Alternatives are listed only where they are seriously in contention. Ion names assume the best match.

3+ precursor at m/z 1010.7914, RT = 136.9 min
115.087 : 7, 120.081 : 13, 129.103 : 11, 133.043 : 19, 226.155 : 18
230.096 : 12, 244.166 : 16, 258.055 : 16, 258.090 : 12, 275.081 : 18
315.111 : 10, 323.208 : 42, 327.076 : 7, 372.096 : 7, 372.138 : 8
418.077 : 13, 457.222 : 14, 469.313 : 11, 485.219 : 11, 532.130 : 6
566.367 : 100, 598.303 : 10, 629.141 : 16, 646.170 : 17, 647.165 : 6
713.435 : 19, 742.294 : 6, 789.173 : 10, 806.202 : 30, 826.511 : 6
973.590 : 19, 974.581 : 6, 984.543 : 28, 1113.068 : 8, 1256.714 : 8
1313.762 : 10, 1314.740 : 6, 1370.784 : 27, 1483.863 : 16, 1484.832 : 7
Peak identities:
244.166	y2 +PK
469.313	y4 +PK
566.367	y5 +P
713.435	y6 +F
826.511	y7 +I
973.590	y8 +F
1313.762	y12
1370.784	y13 +G
1483.863	y14 +L
984.543	y19++
275.081	b2 +C[+57.0215]N
532.130	b4 +C[+57.0215]N[-17.0265]
646.170	b5 +N
806.202	b6 +C[+57.0215]
129.103	y1-H2O
226.155	y2-H2O
258.055	b2-NH3
629.141	b5-NH3
789.173	b6-NH3
133.043	a1
230.096	internal C[+57.0215]P-CO
258.090	internal C[+57.0215]P
315.111	internal C[+57.0215]PG
323.208	internal PPK
372.096	internal NC[+57.0215]N[-17.0265]
485.219	internal PGC[+57.0215]GL
598.303	internal PGC[+57.0215]GLL
120.081	Imm-F
Peptide matches: {"C[+57.0215]NC[+57.0215]N[-17.0265]NC[+57.0215]PC[+57.0215]PGC[+57.0215]GLLGGPSVFIFPPKPK": 0.40, "C[+57.0215]NC[+57.0215]NN[-17.0265]C[+57.0215]PC[+57.0215]PGC[+57.0215]GLLGGPSVFIFPPKPK": 0.20, "C[+57.0215]N[-17.0265]C[+57.0215]NNC[+57.0215]PC[+57.0215]PGC[+57.0215]GLLGGPSVFIFPPKPK": 0.10}
Measured neutral mass: 3029.352 Da

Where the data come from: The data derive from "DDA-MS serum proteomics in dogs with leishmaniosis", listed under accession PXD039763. Organism(s): Canis lupus familiaris. Sample details: material: serum; extract: SCX elution 100 mM NH4HCO3. Digestion: trypsin. For these measurements the instrument was Q Exactive.